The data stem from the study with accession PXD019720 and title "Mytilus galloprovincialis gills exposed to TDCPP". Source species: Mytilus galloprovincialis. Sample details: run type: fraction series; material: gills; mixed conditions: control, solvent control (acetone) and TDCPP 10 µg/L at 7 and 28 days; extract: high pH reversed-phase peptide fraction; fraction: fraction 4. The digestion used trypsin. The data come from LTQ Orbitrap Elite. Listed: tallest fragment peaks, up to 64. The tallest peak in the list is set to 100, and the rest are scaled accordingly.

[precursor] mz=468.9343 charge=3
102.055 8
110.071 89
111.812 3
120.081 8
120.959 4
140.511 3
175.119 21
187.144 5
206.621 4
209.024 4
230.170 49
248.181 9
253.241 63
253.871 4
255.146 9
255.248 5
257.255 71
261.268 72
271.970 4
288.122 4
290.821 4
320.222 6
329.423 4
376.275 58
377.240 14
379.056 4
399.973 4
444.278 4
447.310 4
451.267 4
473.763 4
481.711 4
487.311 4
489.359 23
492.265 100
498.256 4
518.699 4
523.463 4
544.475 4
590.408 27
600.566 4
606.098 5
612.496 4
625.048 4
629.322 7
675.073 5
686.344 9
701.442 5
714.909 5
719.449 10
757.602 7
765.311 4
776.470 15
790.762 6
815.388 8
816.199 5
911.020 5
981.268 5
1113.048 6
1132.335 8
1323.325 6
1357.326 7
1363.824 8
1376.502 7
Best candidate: (+229.16)-FDHGETIK(+229.16), near certain, 99%
Molecular formula: C58[13C]8H103N13[15N]2O18
Precursor mass error: -0.3 ppm
Intensity explained: 49%
Protein: Solute carrier family 8 (Sodium/calcium exchanger) (MGAL_10B082457, A0A8B6D9R4)
Location: 541-548
Protein's organism: Mytilus galloprovincialis
Precursor neutral mass: 1403.781 Da
Peak annotations:
y1	376.28
y2	489.36
y3	590.41
y4	719.45
y5	776.47
b1	377.24
b2	492.27
b3	629.32
b4	686.34
b5	815.39
y4-H2O	701.44
immonium E	102.06
immonium H	110.07
immonium F	120.08
intact tag	230.17